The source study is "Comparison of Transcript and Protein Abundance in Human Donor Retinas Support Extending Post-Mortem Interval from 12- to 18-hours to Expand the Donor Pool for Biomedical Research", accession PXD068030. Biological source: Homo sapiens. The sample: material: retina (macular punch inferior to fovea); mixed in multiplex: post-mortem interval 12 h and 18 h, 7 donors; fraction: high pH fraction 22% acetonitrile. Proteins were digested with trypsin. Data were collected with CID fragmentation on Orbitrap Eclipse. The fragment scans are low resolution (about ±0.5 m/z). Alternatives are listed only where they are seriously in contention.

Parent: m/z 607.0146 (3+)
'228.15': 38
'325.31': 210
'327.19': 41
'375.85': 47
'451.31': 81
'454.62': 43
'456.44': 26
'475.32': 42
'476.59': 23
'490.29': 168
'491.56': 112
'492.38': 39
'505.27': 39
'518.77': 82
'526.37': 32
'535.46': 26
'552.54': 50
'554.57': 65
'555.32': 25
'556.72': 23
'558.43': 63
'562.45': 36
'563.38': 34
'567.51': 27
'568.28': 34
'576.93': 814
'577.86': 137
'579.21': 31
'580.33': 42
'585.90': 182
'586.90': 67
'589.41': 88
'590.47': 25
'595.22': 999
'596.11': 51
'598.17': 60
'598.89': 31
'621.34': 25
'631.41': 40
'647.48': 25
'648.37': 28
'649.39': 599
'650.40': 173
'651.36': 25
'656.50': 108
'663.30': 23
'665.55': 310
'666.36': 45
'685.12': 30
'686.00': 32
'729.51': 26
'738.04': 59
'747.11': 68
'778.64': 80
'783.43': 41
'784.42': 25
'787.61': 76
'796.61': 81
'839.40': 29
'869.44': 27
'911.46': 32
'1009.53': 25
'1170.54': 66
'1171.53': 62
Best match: VQVYPPVGAASTPTK[+304.2071], probability 99%
PTMs: a TMTpro tag on K15 | Calculated mass: 1818.0212 Da | Error: +0.4 ppm | Cleavages seen: 9 of 14 | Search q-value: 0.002 | Precursor neutral mass: 1818.022 Da | Residues whose order the peaks leave open: V1-Q2, G8-A9, S11-T12, P13-T14
Annotation:
  228.15 b2
  325.31 y3++
  327.19 b3
  451.31 y1
  490.29 b4 or y7++
  491.56 b10++
  518.77 y8++
  568.28 y9++
  576.93 b12-H2O++
  585.90 b12++
  631.41 y3-H2O
  649.39 y3
  650.40 y3 13C
  656.50 y11-H2O++
  665.55 y11++
  747.11 y12++
  783.43 b7
  784.42 b7 13C
  796.61 y13++
  911.46 b9
  1170.54 b12